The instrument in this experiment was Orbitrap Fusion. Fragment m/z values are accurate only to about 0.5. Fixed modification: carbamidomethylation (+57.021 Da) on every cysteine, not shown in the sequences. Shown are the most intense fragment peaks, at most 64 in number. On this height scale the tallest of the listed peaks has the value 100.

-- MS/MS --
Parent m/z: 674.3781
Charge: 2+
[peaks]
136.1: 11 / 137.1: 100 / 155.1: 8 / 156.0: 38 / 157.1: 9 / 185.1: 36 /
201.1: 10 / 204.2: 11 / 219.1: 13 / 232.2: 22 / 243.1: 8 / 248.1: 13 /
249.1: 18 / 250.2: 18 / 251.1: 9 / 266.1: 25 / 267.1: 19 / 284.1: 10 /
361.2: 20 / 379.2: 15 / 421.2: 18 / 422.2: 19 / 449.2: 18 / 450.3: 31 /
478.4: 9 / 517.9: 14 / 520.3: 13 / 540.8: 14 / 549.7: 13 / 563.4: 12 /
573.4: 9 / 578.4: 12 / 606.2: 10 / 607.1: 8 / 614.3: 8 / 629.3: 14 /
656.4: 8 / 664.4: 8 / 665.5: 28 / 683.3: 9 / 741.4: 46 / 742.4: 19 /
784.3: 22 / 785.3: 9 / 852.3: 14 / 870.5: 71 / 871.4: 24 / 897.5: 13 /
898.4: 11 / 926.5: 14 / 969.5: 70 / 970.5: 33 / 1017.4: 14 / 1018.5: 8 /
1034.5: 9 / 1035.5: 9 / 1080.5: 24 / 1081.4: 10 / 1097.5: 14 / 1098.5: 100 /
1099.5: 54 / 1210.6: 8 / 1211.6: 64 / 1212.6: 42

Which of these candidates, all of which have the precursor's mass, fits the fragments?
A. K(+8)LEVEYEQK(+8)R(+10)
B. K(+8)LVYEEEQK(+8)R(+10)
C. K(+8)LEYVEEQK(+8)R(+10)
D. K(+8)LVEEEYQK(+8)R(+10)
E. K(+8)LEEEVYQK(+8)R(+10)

Answer: A, K(+8)LEVEYEQK(+8)R(+10). How many b and y ions match? 15 for A, 9 for B, 11 for C, 12 for D and 11 for E.

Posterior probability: 0.99
Labelled peaks: 136.1: Y immonium, 185.1: y1, 232.2: b2-H2O, 250.2: b2, 361.2: b3-H2O, 379.2: b3, 449.2: y3, 450.3: a4 or b7++, 478.4: b4, 549.7: y8++, 578.4: y4, 606.2: y9++, 665.5: precursor-H2O++, 741.4: y5, 742.4: y5 13C, 852.3: y6-H2O, 870.5: y6, 871.4: y6 13C, 969.5: y7, 970.5: y7 13C, 1080.5: y8-H2O, 1098.5: y8, 1099.5: y8 13C, 1211.6: y9, 1212.6: y9 13C